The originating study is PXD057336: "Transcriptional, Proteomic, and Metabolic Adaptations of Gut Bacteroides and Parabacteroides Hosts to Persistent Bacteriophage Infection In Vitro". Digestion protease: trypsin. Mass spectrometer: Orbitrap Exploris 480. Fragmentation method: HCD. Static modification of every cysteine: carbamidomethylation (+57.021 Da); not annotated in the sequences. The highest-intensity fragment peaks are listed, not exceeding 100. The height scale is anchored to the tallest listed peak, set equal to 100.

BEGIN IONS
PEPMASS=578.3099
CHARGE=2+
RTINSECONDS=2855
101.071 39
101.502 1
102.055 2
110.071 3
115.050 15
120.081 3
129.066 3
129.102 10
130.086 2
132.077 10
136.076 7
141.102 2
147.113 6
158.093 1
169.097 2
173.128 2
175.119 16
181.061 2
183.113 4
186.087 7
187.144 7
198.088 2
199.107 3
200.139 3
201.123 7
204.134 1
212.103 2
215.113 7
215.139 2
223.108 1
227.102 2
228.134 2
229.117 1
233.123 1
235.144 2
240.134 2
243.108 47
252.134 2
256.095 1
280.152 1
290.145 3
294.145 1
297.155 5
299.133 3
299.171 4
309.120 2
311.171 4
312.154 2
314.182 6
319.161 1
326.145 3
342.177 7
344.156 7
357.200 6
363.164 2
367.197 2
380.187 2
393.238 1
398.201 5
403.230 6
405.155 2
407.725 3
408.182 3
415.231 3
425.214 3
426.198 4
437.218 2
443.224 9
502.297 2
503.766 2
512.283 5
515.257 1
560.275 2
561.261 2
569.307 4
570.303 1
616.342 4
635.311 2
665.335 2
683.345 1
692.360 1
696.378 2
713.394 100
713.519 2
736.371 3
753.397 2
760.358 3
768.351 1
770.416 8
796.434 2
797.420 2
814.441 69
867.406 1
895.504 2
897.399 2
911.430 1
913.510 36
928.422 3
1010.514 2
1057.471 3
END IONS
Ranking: {"GGQVTPNVIDR": 0.99}
Elemental formula: C48H82N16O17 | Theoretical neutral mass: 1154.6044 Da | Intensity explained: 72% | Observed mass: 1154.605 Da | Order taken from the database: none
Interpreted peaks: 175.12 [y1] | 290.15 [y2] | 403.23 [y3] | 502.30 [y4] | 616.34 [y5] | 713.39 [y6] | 357.20 [y6^2+] | 814.44 [y7] | 407.73 [y7^2+] | 913.51 [y8] | 115.05 [b2] | 243.11 [b3] | 342.18 [b4] | 443.22 [b5] | 158.09 [y1-NH3] | 796.43 [y7-H2O] | 797.42 [y7-NH3] | 895.50 [y8-H2O] | 512.28 [y9-H2O^2+] | 425.21 [b5-H2O] | 426.20 [b5-NH3] | 215.11 [a3] | 314.18 [a4] | 415.23 [a5] | 569.31 [prec-H2O^2+] | 173.13 [VT-CO internal] | 183.11 [VT-H2O internal] | 186.09 [GQ internal] | 199.11 [TP internal] | 200.14 [QV-CO internal] | 201.12 [VT internal] | 212.10 [PN internal] | 228.13 [QV internal] | 229.12 [ID internal] | 311.17 [PNV internal] | 101.07 [imm(Q)]